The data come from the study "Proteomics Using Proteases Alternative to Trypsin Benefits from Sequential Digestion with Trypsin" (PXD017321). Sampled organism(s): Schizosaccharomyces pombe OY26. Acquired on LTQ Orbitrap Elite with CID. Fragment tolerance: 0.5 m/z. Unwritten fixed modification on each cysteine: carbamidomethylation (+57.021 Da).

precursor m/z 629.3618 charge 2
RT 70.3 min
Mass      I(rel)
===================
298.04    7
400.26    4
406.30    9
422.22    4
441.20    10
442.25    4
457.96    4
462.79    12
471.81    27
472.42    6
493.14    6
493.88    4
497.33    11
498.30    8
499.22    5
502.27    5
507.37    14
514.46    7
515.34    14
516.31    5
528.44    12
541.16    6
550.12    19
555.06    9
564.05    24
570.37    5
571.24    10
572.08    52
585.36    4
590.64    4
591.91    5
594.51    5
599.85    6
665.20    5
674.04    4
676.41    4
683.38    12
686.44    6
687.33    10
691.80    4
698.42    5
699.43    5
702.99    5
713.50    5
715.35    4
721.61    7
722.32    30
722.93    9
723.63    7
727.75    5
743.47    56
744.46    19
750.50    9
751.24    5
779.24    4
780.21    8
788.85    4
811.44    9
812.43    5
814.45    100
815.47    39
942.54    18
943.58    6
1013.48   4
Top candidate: DSLKAGDRVALL, probability 0.99
Formula: C54H96N16O18 | Precursor error: +0.2 ppm | Intensity explained: 60% | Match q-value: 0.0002 | Protein's organism: Schizosaccharomyces pombe
Annotated peaks: b3-H2O at 298.04; y9-H2O^2 or b9-H2O^2 at 462.79; y9^2 or b9^2 at 471.81; b5-H2O at 497.33; b10^2 at 507.37; b5 at 515.34; b5 M+1 at 516.31; y10^2 at 528.44; b11^2 at 564.05; y5 at 571.24; y11^2 at 572.08; y6 at 686.44; b7 at 687.33; y7 at 743.47; y7 M+1 at 744.46; y8 at 814.45; y8 M+1 at 815.47; y9 at 942.54; y9 M+1 at 943.58; b10 at 1013.48